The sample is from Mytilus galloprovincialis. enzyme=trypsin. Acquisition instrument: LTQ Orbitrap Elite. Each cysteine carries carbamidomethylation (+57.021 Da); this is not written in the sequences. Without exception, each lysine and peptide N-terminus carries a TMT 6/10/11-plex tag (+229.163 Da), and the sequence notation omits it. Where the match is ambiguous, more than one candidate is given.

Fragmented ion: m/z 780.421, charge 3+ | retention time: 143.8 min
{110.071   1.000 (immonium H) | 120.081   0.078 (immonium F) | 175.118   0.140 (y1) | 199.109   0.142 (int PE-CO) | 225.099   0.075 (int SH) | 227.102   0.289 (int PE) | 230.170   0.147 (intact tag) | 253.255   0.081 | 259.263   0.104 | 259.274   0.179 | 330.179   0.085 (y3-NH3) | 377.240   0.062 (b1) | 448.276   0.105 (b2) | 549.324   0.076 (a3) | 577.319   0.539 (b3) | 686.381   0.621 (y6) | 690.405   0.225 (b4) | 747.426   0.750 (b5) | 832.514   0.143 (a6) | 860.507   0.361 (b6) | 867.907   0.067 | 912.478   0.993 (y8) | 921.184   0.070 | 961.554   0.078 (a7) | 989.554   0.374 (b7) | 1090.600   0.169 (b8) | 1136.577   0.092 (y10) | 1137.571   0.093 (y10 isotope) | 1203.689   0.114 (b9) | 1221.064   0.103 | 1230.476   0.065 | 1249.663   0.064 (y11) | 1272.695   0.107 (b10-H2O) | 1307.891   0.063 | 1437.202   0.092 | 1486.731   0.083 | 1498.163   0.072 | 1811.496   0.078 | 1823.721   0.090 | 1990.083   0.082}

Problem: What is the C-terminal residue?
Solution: R = arginine.

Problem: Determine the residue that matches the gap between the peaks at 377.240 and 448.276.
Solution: The peaks are 71.036 apart, matching alanine (A) with residue mass 71.037.

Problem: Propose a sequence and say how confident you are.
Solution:
1. FAELGLETLSHPEPEITAR - 99%

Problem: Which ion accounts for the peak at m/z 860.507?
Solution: The peak at m/z 860.507 comes from b6, that is, the first 6 residues (FAELGL), charge 1+.

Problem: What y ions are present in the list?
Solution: y1, y6, y8, y10 and y11.

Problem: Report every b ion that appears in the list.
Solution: b1, b2, b3, b4, b5, b6, b7, b8 and b9.

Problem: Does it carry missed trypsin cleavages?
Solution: No missed cleavages.